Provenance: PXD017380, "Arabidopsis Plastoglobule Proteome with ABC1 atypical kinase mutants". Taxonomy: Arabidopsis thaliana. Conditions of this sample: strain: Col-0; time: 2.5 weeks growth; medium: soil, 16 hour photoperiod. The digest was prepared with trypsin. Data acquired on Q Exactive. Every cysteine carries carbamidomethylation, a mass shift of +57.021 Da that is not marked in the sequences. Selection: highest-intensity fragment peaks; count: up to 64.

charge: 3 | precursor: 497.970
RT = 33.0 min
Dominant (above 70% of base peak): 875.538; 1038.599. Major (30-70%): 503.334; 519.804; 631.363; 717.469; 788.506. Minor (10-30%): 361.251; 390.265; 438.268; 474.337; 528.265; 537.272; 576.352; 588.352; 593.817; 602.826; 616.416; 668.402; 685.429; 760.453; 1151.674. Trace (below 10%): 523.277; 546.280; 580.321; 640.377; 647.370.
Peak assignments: y4 = 503.334, y5 +I = 616.416, y6 +T = 717.469, y7 +A = 788.506, y8 +S = 875.538, y8 2+ = 438.268, y9 +Y = 1038.599, y9 2+ = 519.804, y10 +L = 1151.674, y10 2+ = 576.352, y11 2+ +Q = 640.377, y11-H2O 2+ = 631.363
Potential peptides:
1. VLQLYSATILSKR | very high, 99%
Modified residues: none | Molecular formula: C68H118N18O19 | Calculated mass: 1490.8821 Da | Share of listed intensity explained: 69% | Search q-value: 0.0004 | Order not fixed by the main ion series: V1-L2, L10-R13